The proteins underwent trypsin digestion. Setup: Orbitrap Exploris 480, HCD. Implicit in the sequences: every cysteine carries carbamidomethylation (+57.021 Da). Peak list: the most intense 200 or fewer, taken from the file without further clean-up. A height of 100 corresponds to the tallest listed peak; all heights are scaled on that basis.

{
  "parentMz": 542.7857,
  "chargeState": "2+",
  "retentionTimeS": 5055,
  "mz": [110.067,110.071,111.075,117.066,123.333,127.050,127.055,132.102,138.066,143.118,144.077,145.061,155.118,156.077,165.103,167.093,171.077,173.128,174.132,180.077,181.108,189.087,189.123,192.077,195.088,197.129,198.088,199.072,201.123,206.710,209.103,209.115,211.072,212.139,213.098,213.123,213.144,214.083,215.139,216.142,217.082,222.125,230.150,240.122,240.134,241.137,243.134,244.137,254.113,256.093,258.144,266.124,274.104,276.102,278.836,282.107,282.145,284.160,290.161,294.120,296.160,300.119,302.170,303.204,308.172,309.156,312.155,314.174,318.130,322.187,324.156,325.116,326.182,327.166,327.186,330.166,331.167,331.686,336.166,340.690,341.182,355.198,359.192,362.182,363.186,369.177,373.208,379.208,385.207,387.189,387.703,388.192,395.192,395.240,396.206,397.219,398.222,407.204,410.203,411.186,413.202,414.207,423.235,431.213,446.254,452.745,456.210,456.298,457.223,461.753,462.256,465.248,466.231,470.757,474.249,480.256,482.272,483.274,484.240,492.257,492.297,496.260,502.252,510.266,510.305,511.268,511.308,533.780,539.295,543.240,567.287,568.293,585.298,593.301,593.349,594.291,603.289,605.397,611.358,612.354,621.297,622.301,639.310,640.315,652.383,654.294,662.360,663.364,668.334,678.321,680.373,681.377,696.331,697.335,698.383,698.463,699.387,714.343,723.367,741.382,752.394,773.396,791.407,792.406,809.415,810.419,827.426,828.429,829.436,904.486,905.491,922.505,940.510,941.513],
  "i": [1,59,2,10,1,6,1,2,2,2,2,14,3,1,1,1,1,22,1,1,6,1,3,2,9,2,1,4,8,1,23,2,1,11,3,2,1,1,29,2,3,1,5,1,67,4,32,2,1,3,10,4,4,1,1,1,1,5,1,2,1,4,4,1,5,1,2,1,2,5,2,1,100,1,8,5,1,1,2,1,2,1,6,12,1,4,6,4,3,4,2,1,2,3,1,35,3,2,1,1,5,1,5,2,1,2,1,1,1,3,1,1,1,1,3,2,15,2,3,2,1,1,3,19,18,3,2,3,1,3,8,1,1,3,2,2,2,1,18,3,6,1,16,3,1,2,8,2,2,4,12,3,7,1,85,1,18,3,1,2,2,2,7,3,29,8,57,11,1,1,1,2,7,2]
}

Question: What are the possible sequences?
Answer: GSLESTLAHGL
Estimated confidence: firm

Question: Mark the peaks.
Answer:
326.182,y3
698.383,y7
240.134,b3-H2O
110.071,immonium H
827.426,y8
397.219,y4
243.134,internal LE
809.415,y8-H2O
215.139,internal TL
209.103,internal AH
173.128,internal SL-CO
699.387,y7 iso1
510.305,y5
145.061,b2
680.373,y7-H2O
828.429,y8 iso1
258.144,b3
117.066,a2
195.088,internal HG
810.419,y8-H2O iso1
327.186,y3 iso1
201.123,internal SL
940.510,y9
127.050,b2-H2O
181.108,internal AH-CO
359.192,a4
373.208,internal STLA
423.235,internal TLAH
322.187,internal LAH
308.172,y3-H2O
330.166,internal SLE
230.150,a3
284.160,internal STL-H2O
379.208,y4-H2O
266.124,internal AHG
369.177,b4-H2O
302.170,internal STL
241.137,b3-H2O iso1
199.072,internal ES-H2O
300.119,internal EST-H2O
387.189,b4
461.753,y9-H2O(2+)
398.222,y4 iso1
533.780,precursor-H2O(2+)
189.123,y2
681.377,y7-H2O iso1
217.082,internal ES
132.102,y1
318.130,internal EST
511.308,y5 iso1
941.513,y9 iso1
216.142,internal TL iso1
312.155,internal SLE-H2O
431.213,internal LEST
197.129,internal TL-H2O
111.075,immonium H iso1
922.505,y9-H2O
244.137,internal LE iso1
741.382,b8-H2O
189.087,internal ST
829.436,y8 iso2
462.256,y9-H2O(2+) iso1
470.757,y9(2+)
456.210,b5-H2O
171.077,internal ST-H2O
331.167,internal SLE iso1
174.132,internal SL-CO iso1
167.093,internal HG-CO
388.192,b4 iso1
340.690,y7-H2O(2+)

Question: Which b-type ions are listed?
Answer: b2, b3 and b4.

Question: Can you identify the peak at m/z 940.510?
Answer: m/z 940.510 is identified as y9, representing the last 9 residues (LESTLAHGL), charge 1+.

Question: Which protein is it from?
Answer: Peripherin-2 (PRPH2, P17810), residues 124 to 134.

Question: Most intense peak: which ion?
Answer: The annotation at m/z 326.182 is y3, which stands for the last 3 residues (HGL), charge 1+.